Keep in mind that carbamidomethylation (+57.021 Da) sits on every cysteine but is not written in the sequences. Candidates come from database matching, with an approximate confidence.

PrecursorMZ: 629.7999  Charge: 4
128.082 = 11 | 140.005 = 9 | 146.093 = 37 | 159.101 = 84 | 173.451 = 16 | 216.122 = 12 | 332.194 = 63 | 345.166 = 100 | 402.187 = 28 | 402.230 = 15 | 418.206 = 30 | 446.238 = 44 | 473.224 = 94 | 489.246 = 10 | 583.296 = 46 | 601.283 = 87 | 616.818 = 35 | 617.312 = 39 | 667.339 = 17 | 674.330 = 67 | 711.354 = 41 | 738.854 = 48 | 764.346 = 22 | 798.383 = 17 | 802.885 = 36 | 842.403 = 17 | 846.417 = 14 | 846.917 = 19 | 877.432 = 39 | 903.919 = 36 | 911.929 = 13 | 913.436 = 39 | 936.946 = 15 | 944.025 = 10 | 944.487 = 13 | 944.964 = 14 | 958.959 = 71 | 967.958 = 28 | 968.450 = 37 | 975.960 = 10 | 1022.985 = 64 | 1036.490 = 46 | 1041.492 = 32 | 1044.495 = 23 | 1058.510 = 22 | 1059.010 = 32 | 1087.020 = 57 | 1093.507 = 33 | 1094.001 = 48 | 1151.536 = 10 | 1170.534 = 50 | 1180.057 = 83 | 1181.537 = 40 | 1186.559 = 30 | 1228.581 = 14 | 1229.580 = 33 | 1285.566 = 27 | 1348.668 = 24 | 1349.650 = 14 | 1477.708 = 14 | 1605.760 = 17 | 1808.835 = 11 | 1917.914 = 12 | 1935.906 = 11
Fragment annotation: 146.093 c(1); 159.101 z(1); 216.122 z(2); 332.194 c(3); 345.166 z(3); 402.187 z(4); 418.206 y(4); 446.238 c(4); 473.224 z(5); 489.246 y(5); 583.296 c(5); 601.283 z(6); 616.818 z(11)²⁺; 674.330 z(12)²⁺; 711.354 c(6); 738.854 z(13)²⁺; 764.346 z(7); 802.885 z(14)²⁺; 842.403 c(7); 877.432 z(8); 903.919 z(16)²⁺; 913.436 c(8); 958.959 c(16)²⁺; 967.958 z(17)²⁺; 1022.985 c(17)²⁺; 1036.490 z(18)²⁺; 1041.492 c(9); 1058.510 c(18)²⁺; 1059.010 c(18)²⁺+i; 1087.020 c(19)²⁺; 1093.507 z(19)²⁺; 1094.001 z(19)²⁺+i; 1151.536 c(20)²⁺; 1170.534 c(10); 1180.057 c(21)²⁺; 1186.559 z(21)²⁺; 1285.566 c(11); 1348.668 z(12)+H; 1477.708 z(13)+H; 1605.760 z(14)+H; 1935.906 z(17)+H
Candidates:
1) QSVNHQMAQEDAQRLYQAGEGR [99%]
Formula: C102H162N36O37S | Theoretical neutral mass: 2515.1622 Da | Cleavages seen: 18 of 21 | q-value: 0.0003 | Protein: Annexin A7 (Anxa7, Q07076) | Protein positions: 310-331 | Precursor neutral mass: 2515.170 Da

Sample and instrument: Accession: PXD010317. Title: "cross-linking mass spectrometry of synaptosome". The sample was obtained from Mus musculus. Cross-linking mass spectrometry with the MS-cleavable cross-linker DSSO was used to map protein-protein interactions and complex architecture in synaptosome and microsome fractions from mouse hippocampus and cerebellum. Each preparation was fractionated by strong cation exchange and the later, higher-charged fractions were analysed by LC-MS. The sample: run type: fraction series; strain: C57BL/6; material: cerebellum; extract: synaptosome fraction; treatment: DSSO cross-linking; fraction: SCX fraction 19. Proteins were digested with trypsin. Data were collected with ETD fragmentation on LTQ Orbitrap Elite.